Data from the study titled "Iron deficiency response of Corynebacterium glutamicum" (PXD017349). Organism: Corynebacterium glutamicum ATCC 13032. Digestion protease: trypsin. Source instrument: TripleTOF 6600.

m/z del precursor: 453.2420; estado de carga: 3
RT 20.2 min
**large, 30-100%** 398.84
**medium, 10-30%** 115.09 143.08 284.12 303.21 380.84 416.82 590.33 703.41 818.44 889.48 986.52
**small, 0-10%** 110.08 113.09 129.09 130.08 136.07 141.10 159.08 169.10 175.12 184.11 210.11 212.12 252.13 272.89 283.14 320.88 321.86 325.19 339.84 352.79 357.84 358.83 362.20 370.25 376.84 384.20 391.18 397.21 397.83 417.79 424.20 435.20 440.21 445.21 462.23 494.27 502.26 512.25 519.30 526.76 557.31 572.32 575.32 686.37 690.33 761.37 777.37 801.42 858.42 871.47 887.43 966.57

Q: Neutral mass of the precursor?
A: With 1.00728 as the proton mass, (m/z − 1.00728) × 3 = 1356.704 Da.

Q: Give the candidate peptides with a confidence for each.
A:
1. AAAGTPADLATDRK - 0.99

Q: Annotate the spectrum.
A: a2 at 115.09, b2 at 143.08, internal PAD at 284.12, y2 at 303.21, internal PADL at 397.21, y4-NH3 at 502.26, y4 at 519.30, y5-H2O at 572.32, y5 at 590.33, y6 at 703.41, y7-NH3 at 801.42, y7 at 818.44, y8-H2O at 871.47, y8 at 889.48, y9 at 986.52

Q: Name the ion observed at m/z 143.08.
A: Assignment for m/z 143.08: b2, i.e. the first 2 residues (AA), charge 1+.